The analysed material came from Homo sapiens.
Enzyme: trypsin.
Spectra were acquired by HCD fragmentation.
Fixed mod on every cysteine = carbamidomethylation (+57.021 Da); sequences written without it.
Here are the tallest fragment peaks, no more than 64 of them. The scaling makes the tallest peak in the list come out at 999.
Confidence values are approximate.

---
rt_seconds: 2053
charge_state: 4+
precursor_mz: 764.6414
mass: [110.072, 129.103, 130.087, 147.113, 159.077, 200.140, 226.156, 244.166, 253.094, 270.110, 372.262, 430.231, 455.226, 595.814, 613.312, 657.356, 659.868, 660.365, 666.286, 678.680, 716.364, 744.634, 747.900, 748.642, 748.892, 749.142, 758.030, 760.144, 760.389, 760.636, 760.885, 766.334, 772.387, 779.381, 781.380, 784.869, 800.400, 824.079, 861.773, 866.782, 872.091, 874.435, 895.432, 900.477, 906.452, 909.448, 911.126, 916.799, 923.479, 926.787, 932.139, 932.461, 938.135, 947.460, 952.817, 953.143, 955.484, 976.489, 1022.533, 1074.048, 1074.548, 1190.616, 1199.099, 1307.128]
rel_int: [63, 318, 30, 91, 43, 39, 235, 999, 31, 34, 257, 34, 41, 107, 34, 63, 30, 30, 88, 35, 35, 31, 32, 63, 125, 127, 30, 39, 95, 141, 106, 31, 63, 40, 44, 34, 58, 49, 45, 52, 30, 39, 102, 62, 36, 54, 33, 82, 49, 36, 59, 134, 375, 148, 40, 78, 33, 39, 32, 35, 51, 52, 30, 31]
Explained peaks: 147.113 = y1, 244.166 = y2, 657.356 = y6, 772.387 = y7, 909.448 = y8, 455.226 = y8^2, 1022.533 = y9, 1190.616 = y11, 595.814 = y11^2, 781.380 = y14^2, 906.452 = y16^2, 952.817 = y26^3, 976.489 = y27^3, 200.140 = b2, 747.900 = b14^2, 678.680 = b19^3, 1074.048 = b20^2, 716.364 = b20^3, 800.400 = b22^3, 824.079 = b23^3, 861.773 = b24^3, 938.135 = b26^3, 129.103 = y1-H2O, 130.087 = y1-NH3, 226.156 = y2-H2O, 748.642 = parent-CH4SO^4, 760.144 = parent-H2O^4, 760.389 = parent-NH3^4, 159.077 = internal-AS, 253.094 = internal-DH, 110.072 = imm. H, 748.892 = parent-CH4SO^4 iso1, 749.142 = parent-CH4SO^4 iso2, 760.636 = parent-NH3^4 iso1, 760.885 = parent-NH3^4 iso2, 953.143 = y26^3 iso1, 1074.548 = b20^2 iso1
Hits:
1. KASEGLNSTLKDHIM[Oxidation]SHPALHDALNDPK, 0.90
Elemental formula: C130H211N39O44S | Error: +5.6 ppm | Intensity explained: 71% | Neutral mass: 3054.536 Da